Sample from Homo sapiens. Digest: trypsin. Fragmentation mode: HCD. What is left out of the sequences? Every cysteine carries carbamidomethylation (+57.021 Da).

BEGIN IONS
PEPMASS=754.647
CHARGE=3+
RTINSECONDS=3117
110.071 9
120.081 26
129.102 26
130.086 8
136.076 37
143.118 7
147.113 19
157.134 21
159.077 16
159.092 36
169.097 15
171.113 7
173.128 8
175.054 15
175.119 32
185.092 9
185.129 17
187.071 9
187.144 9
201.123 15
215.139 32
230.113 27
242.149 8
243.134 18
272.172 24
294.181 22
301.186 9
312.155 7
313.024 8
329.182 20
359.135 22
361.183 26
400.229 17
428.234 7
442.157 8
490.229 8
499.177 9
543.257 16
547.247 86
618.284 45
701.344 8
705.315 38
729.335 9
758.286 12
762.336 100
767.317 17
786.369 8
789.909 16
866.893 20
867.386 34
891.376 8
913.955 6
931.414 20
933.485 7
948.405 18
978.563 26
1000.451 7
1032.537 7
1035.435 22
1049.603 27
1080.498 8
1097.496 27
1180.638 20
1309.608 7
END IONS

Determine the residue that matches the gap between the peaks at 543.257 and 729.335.
Gap 186.078: tryptophan (W), residue mass 186.079.

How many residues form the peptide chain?
23 amino acid residues.

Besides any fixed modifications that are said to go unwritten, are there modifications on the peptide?
No, none to report.

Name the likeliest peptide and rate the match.
ALGWDWGPDGGDSGEGSAGEGER
P(correct): 99%

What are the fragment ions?
143.12 -> int. LG-CO | 157.13 -> a2 | 159.08 -> int. SA | 159.09 -> immonium W | 171.11 -> int. LG | 175.12 -> y1 | 185.13 -> b2 | 187.07 -> int. GE | 242.15 -> b3 | 359.14 -> int. GWD | 361.18 -> y3 | 428.23 -> b4 | 442.16 -> int. PDGGD | 490.23 -> y4 | 543.26 -> b5 | 547.25 -> y5 | 618.28 -> y6 | 701.34 -> a6 | 705.32 -> y7 | 729.34 -> b6 | 762.34 -> y8 | 767.32 -> y17++ | 891.38 -> y9 | 948.41 -> y10 | 1035.44 -> y11